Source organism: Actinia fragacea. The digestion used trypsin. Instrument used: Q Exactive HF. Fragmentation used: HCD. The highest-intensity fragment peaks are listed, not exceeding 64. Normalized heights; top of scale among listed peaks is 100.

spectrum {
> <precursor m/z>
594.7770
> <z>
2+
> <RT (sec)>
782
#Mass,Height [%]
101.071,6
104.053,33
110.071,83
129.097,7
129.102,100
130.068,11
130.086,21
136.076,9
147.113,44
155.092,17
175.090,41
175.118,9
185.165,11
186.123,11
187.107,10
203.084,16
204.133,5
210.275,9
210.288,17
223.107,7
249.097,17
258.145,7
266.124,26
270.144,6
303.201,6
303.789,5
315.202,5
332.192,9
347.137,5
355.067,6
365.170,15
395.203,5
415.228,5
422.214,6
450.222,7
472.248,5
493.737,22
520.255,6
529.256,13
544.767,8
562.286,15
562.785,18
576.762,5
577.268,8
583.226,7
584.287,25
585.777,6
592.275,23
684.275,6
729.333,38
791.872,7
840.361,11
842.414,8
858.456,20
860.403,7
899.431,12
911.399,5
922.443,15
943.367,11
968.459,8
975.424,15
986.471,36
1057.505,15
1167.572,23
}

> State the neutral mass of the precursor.
1187.539 Da, i.e. (m/z − 1.00728) × 2.

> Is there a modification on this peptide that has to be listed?
Yes, as follows: carbamidomethylation on C7.

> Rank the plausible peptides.
1. MASGIHC(+57.02)EGVK [99%]

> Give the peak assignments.
imm. M 104.053
imm. H 110.071
y1-H2O 129.102
y1-NH3 130.086
y1 147.113
a2 175.090
b2 203.084
int. SGI 258.145
y3 303.201
b4 347.137
y6^2+ 365.170
int. SGIH 395.203
y8^2+ 450.222
y9^2+ 493.737
y10-H2O^2+ 520.255
y10^2+ 529.256
prec-H2O^2+ 585.777
y5 592.275
y6 729.333
y7 842.414
y8 899.431
b9 943.367
y9-H2O 968.459
y9 986.471
y10 1057.505